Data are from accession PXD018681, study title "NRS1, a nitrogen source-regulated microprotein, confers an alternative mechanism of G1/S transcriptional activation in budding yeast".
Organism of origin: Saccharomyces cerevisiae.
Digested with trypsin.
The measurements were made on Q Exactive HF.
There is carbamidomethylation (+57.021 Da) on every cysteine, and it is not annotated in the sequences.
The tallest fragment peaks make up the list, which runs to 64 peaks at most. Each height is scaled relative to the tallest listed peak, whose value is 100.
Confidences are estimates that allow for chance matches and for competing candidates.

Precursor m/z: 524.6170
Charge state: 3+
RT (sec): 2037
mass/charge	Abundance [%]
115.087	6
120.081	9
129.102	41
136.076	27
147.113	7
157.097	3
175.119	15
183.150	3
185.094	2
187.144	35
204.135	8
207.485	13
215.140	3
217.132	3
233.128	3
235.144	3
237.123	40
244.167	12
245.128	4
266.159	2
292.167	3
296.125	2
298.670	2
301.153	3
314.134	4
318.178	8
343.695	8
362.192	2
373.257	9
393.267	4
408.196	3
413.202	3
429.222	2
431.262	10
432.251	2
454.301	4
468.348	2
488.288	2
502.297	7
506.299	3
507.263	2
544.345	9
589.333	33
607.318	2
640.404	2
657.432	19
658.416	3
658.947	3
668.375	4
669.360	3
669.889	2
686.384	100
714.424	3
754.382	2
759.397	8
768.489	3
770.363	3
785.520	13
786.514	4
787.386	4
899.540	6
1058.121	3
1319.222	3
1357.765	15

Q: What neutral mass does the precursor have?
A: Applying (m/z − 1.00728) × 3 yields 1570.829 Da.

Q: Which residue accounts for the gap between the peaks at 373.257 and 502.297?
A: The peaks are 129.040 apart, matching glutamate (E) with residue mass 129.043.

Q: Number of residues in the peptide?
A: Peptide length = 13 residues.

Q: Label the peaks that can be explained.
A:
175.119,y(1)
373.257,y(3)
502.297,y(4)
589.333,y(5)
686.384,y(6)
343.695,y(6)++
266.159,b(2)
787.386,b(6)
668.375,y(6)-H2O
669.360,y(6)-NH3
362.192,b(3)-H2O
770.363,b(6)-NH3
759.397,a(6)
296.125,internal PSE-H2O
314.134,internal PSE
413.202,internal VPSE
507.263,internal PFYV
120.081,imm F
136.076,imm Y

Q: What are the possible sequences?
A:
1. KHNPFYVPSEVVR (firm, 99%)